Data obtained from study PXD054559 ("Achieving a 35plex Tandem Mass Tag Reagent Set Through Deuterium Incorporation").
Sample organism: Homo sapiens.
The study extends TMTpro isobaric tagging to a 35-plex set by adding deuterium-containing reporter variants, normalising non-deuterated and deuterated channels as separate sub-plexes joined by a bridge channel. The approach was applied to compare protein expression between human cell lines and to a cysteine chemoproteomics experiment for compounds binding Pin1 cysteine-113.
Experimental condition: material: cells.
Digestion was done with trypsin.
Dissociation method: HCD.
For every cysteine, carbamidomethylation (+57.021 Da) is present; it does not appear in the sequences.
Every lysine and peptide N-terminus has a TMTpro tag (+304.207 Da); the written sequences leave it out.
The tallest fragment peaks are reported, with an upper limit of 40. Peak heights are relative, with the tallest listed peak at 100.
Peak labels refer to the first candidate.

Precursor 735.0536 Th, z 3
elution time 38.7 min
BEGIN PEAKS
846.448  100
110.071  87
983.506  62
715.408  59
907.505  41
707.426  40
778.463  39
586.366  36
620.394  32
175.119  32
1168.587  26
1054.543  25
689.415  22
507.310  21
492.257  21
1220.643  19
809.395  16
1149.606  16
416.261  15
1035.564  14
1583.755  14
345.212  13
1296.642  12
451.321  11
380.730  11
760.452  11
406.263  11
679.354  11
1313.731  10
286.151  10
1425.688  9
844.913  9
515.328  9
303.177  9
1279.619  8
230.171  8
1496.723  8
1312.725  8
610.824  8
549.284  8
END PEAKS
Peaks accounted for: 175.119 is y1 +R, 303.177 is y2 +Q, 416.261 is y3 +L, 515.328 is y4 +V, 586.366 is y5 +A, 715.408 is y6 +E, 846.448 is y7 +M, 983.506 is y8 +H, 492.257 is y8++, 1054.543 is y9 +A, 1168.587 is y10 +N, 1296.642 is y11 +Q, 1425.688 is y12 +E, 1496.723 is y13 +A, 1583.755 is y14 +S, 406.263 is b1 +T, 507.310 is b2 +T, 620.394 is b3 +L, 707.426 is b4 +S, 778.463 is b5 +A, 907.505 is b6 +E, 1035.564 is b7 +Q, 1149.606 is b8 +N, 1220.643 is b9 +A, 679.354 is b10++ +H, 809.395 is b12++ +ME, 844.913 is b13++ +A, 286.151 is y2-NH3, 1279.619 is y11-NH3, 689.415 is b4-H2O, 760.452 is b5-H2O, 110.071 is H immonium
Peptide call: TTLSAEQNAHMEAVLQR, probability 0.99
PTMs: only the fixed ones | Molecular formula: C86[13C]7H156N26[15N]2O31S | Precursor mass error: +0.1 ppm | Intensity explained: 91% | Bonds covered: 16 of 16 | Protein: Putative ribosome-binding factor A, mitochondrial (RBFA, Q8N0V3) | Protein positions: 142-158 | Measured neutral mass: 2202.139 Da | Residues whose order the peaks leave open: none